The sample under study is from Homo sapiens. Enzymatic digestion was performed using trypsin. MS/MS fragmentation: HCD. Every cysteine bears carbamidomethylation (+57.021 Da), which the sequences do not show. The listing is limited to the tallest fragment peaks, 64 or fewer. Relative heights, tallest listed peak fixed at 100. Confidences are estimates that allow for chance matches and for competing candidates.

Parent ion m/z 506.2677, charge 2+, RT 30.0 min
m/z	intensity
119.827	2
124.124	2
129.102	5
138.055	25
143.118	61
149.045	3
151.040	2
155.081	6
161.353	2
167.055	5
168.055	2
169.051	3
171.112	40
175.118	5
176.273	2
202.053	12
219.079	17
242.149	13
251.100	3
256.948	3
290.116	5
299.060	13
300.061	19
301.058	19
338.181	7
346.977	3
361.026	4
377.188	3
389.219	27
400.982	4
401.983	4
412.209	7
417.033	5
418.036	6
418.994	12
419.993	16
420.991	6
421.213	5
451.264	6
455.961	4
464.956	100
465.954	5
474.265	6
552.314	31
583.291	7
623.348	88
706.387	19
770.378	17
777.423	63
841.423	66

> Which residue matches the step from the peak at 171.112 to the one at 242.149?
With a residue mass of 71.037, alanine (A) matches the gap of 71.037.

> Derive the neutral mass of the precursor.
By the relation M = (m/z − 1.00728) × 2, M is 1010.521 Da.

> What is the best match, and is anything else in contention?
AVAM[Oxidation]ATLYR
Assignment confidence: very strong

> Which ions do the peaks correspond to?
175.12  y1
338.18  y2
451.26  y3
552.31  y4
623.35  y5
770.38  y6
841.42  y7
421.21  y7²⁺
171.11  b2
242.15  b3
706.39  y6-CH4SO
777.42  y7-CH4SO
412.21  y7-H2O²⁺
143.12  a2
474.27  prec-CH4SO²⁺
219.08  internal AM[Oxidation]
290.12  internal AM[Oxidation]A

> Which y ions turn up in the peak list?
y1, y2, y3, y4, y5, y6 and y7.

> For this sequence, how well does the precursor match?
The theoretical value, m/z 506.2682, yields a relative error of -1.0 ppm.

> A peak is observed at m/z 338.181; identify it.
m/z 338.181 is y2: the last 2 residues (YR), charge 1+.